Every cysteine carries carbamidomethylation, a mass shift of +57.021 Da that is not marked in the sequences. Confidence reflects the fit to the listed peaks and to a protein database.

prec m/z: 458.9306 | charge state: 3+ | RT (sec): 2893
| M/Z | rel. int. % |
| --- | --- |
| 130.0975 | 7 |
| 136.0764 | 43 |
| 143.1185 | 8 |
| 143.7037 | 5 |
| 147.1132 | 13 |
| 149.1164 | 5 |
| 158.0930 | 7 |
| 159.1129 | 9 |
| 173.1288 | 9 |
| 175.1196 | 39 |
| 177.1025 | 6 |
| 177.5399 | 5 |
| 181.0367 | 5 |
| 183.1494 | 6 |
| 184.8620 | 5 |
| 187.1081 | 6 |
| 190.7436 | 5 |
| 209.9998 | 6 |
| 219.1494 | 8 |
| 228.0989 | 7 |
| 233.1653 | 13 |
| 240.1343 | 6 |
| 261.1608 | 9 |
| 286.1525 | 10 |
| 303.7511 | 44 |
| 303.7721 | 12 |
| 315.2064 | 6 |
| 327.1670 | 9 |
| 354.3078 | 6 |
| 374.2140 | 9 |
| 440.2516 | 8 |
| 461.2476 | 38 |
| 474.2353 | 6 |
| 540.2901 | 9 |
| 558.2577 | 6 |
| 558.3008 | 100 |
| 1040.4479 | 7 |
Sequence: IFVSGTVLPSAQR (90%)
Mods: none
Formula: C62H103N17O18
Theoretical neutral mass: 1373.7667 Da
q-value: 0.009
Protein: Galectin (LOC100058771, F6VTF3)
Protein's organism: Equus caballus
Measured neutral mass: 1373.770 Da
Residues whose order the peaks leave open: I1-F2, V3-L8, A11-Q12
Assigned peaks: 158.0930 y1-NH3, 159.1129 internal VS-CO, 175.1196 y1, 187.1081 internal VS, 233.1653 a2, 261.1608 b2, 286.1525 y2-NH3, 374.2140 y3, 461.2476 y4, 540.2901 y5-H2O, 558.3008 y5

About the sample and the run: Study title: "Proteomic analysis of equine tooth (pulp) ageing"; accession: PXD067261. Organism of origin: Equus caballus. Sample conditions: material: dental pulp of cheek tooth; extract: guanidine hydrochloride extract. The protein sample was treated with trypsin for digestion. Note that the instrument was Q Exactive HF.